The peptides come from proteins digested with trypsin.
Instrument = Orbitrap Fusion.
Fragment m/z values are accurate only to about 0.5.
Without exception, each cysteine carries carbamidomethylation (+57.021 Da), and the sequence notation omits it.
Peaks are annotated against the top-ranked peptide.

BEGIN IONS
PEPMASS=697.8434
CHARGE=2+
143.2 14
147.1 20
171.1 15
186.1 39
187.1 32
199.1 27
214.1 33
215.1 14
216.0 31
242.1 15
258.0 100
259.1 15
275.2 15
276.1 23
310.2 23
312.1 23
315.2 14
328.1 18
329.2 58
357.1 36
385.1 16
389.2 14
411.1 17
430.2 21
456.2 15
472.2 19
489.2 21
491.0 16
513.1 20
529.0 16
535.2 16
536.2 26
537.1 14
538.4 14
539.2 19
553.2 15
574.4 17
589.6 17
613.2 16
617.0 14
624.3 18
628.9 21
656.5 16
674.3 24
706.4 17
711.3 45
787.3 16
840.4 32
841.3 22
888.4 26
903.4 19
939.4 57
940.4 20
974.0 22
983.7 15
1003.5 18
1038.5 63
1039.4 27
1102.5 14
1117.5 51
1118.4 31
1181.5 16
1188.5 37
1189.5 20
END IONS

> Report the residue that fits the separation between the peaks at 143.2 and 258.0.
Difference 114.8, in line with aspartate (D) (residue mass 115.0).

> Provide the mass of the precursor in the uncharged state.
By the relation M = (m/z − 1.00728) × 2, M is 1393.672 Da.

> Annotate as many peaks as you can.
mz,ion
147.1,y1 +K
310.2,y2 +Y
553.2,y4 +QD
624.3,y5 +A
711.3,y6 +S
840.4,y7 +E
939.4,y8 +V
1038.5,y9 +V
143.2,b2 +AA
258.0,b3 +D
357.1,b4 +V
456.2,b5 +V
535.2,y4-H2O
536.2,y4-NH3
841.3,y7 isotope
940.4,y8 isotope
1039.4,y9 isotope

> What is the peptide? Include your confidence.
AADVVVESAQDYK
ID confidence: 99%
Runners-up: none in contention

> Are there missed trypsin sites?
No.

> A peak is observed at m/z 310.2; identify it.
The identity of the m/z 310.2 peak is y2: the last 2 residues (YK), charge 1+.

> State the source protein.
Cytochrome c oxidase subunit 2 (Tery_0278, Q119R4), residues 240 to 252.